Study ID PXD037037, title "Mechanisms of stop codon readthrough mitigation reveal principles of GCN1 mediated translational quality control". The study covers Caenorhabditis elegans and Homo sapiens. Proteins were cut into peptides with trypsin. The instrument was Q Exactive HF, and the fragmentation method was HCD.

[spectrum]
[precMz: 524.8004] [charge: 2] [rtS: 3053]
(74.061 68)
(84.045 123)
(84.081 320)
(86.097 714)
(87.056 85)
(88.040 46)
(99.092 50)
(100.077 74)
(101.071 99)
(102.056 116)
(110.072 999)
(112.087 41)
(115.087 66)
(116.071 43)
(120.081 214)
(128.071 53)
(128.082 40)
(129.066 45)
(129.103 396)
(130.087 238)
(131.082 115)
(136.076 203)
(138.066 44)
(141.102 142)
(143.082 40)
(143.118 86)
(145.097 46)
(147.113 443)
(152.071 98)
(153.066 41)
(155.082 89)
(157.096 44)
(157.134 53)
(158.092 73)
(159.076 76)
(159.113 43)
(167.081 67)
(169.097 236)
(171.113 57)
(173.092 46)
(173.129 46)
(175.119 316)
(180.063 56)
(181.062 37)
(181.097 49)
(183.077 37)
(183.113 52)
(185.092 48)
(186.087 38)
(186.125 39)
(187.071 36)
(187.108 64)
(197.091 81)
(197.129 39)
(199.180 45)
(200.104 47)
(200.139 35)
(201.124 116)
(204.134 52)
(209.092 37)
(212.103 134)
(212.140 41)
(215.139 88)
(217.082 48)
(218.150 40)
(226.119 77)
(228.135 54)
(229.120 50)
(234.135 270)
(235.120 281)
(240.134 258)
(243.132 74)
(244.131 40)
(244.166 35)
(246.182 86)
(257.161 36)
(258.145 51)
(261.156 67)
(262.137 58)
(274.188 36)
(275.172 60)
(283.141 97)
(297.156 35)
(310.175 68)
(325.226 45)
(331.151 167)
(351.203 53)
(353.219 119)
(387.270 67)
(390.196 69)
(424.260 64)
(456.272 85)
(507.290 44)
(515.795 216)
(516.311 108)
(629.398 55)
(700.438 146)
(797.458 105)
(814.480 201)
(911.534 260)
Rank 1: HPNAIELVR, confident
Elemental formula: C46H77N15O13
Calculated monoisotopic mass: 1047.5825 Da
Mass error: +3.5 ppm
Explained intensity: 39%
Protein's organism: Caenorhabditis elegans
Fragment assignments:
ion	m/z
E-H2O immonium	84.05
L/I immonium	86.10
N immonium	87.06
E immonium	102.06
H immonium	110.07
R-NH3 immonium	112.09
y1-NH3+	158.09
y1+	175.12
b2+	235.12
y2-NH3+	257.16
y2+	274.19
PNA internal	283.14
b3-H2O+	331.15
y3+	387.27
y8++	456.27
parent-H2O++	515.80
y4+	516.31
y5+	629.40
y6+	700.44
y7-NH3+	797.46
y7+	814.48
y8+	911.53